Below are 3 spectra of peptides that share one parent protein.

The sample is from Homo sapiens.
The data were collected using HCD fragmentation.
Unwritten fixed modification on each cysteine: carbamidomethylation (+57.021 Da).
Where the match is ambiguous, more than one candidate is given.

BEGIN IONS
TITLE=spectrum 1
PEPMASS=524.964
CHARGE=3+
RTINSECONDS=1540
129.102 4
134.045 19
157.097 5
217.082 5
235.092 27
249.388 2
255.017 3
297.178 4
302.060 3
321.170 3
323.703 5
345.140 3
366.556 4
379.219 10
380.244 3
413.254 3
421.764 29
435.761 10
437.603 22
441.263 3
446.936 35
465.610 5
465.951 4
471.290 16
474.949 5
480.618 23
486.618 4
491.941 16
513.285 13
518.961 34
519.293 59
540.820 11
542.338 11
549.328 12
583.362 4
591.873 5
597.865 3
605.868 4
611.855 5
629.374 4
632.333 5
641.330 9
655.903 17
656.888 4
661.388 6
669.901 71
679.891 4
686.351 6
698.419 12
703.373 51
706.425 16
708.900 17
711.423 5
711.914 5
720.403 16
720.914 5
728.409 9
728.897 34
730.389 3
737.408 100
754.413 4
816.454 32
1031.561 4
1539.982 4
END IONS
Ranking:
- VGTRKSQLARIQTD 0.99
Peak annotations:
ion	m/z
y13++	737.408
b12++	669.901
precursor-NH3+++	519.293
y6	703.373
y13-NH3++	728.897
precursor-H2O+++	518.961
y7	816.454
y2	235.092
y1	134.045
y12++	708.900
y13+++	491.941
b10++	549.328
b10-NH3++	540.820
b5	542.338
b8++	435.761
b7++	379.219
y13-H2O++	728.409
b12-NH3++	661.388
y6-NH3	686.351
y2-H2O	217.082
y5	632.333
b13-H2O++	711.423
b2	157.097
b13-NH3++	711.914
a2	129.102
b11++	605.868
b6	629.374
y9	1031.561
y3-H2O	345.140

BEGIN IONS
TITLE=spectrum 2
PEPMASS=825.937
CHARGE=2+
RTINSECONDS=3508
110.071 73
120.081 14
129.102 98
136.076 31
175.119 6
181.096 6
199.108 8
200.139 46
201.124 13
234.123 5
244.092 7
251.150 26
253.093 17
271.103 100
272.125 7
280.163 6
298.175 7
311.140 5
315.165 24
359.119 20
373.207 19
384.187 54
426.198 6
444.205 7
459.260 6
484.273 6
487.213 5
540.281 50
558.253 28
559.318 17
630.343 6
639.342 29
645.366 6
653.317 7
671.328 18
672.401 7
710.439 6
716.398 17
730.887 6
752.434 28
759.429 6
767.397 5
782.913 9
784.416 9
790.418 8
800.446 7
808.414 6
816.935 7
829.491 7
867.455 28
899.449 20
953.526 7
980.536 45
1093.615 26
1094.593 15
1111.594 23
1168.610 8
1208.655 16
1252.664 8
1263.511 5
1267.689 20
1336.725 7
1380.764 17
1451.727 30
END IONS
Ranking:
- AKDQDILDLVGVLHD 0.99
Peak annotations:
ion	m/z
y2	271.103
imm. H	110.071
y3	384.187
y5	540.281
b2	200.139
y9	980.536
y13	1451.727
y6	639.342
y7	752.434
y8	867.455
b5	558.253
internal LH	251.150
y10	1093.615
b3	315.165
b10	1111.594
internal DQD	359.119
b8	899.449
b12	1267.689
b6	671.328
b13	1380.764
y2-H2O	253.093
y11	1208.655
b10-NH3	1094.593
b7	784.416
b11	1168.610
y14++	790.418
y12	1336.725
internal DQ	244.092
b6-H2O	653.317
precursor-H2O++	816.935
b4-NH3	426.198
b14++	759.429
internal KDQD	487.213
b7-NH3	767.397

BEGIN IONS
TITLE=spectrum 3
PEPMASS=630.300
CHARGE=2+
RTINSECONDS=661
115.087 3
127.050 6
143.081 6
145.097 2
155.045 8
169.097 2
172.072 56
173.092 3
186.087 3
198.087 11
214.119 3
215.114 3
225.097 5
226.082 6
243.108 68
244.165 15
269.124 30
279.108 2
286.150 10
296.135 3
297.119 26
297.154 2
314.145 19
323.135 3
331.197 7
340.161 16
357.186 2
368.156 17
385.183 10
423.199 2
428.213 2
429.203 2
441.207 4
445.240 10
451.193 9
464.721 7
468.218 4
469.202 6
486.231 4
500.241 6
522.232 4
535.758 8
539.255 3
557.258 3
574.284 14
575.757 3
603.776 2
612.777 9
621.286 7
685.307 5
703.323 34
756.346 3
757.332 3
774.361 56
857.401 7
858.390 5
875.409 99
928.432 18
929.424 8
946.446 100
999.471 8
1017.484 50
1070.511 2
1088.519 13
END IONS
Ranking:
- GNAAATAEENSPK 0.90
Peak annotations:
ion	m/z
y9	946.446
y8	875.409
b3	243.108
y7	774.361
b2	172.072
y10	1017.484
y6	703.323
b4-NH3	297.119
b4	314.145
y9-H2O	928.432
b5-NH3	368.156
y2	244.165
y5	574.284
y11	1088.519
y4	445.240
b5	385.183
a4	286.150
y10-H2O	999.471
y9-NH3	929.424
b2-NH3	155.045
y11-H2O++	535.758
precursor-H2O++	621.286
y8-H2O	857.401
y3	331.197
y9-H2O++	464.721
b3-NH3	226.082
internal AA	143.081
y10-H2O++	500.241
b6-NH3	469.202
y8-NH3	858.390
b3-H2O	225.097
b6-H2O	468.218
b6	486.231
y7-H2O	756.346
b4-H2O	296.135
a3	215.114
y7-NH3	757.332
internal NA	186.087
b7-H2O	539.255
internal AAA	214.119
internal AA-CO	115.087
internal AT	173.092
a5	357.186
y11-H2O	1070.511
y8-H2O++	429.203
internal AT-CO	145.097
y4-NH3	428.213

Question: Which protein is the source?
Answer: Porphobilinogen deaminase (HMBS, P08397).

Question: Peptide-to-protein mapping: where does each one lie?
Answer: GNAAATAEENSPK (5-17), VGTRKSQLARIQTD (23-36), AKDQDILDLVGVLHD (226-240).

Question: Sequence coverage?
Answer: 12% (42 of 361 residues).